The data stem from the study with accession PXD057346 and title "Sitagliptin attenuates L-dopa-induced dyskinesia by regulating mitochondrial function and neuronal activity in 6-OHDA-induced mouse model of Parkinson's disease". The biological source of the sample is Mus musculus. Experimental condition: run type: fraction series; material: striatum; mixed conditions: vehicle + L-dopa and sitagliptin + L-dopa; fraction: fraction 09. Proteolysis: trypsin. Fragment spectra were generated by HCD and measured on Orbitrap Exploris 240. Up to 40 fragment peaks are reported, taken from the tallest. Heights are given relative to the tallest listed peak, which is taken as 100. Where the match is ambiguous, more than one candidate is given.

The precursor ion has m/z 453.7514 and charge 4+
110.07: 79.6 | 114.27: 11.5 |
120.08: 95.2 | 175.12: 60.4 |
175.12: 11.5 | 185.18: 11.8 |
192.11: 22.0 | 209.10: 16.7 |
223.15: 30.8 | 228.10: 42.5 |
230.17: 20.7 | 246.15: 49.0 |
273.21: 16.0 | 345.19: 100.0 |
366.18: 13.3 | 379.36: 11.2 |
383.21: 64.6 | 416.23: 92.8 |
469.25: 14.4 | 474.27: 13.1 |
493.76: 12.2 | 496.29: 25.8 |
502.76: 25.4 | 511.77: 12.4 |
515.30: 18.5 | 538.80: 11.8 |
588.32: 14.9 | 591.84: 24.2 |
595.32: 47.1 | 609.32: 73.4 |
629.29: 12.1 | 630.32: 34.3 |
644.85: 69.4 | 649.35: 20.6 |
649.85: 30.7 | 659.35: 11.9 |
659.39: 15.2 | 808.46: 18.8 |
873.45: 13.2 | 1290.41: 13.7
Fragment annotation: 175.12 = y1 | 246.15 = y2 | 383.21 = y3 | 192.11 = y3++ | 496.29 = y4 | 808.46 = y7 | 591.84 = y10++ | 649.35 = y11++ | 345.19 = b1 | 416.23 = b2 | 515.30 = b3 | 630.32 = b4 | 502.76 = b7++ | 609.32 = b9++ | 366.18 = y3-NH3 | 474.27 = y8-NH3++ | 493.76 = b7-H2O++ | 649.85 = b10-H2O++ | 209.10 = int. HA | 110.07 = imm(H) | 120.08 = imm(F) | 230.17 = tag ion
Candidate sequences:
* [+229.1629]-N[+0.9840]AVDAFRVNVIHAR (confidence 0.99)
Modifications: a TMT 6/10/11-plex tag on the N-terminus and deamidation on N1
Elemental formula: C77[13C]4H131N24[15N]O22
Monoisotopic mass: 1811.0005 Da
Share of listed intensity explained: 71%
Bonds covered: 10 of 13
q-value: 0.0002
Source protein: AP-2 complex subunit mu (Ap2m1, P84091)
Species: Mus musculus
Precursor neutral mass: 1810.976 Da
Order not shown by the fragments: A5-R7, V8-N9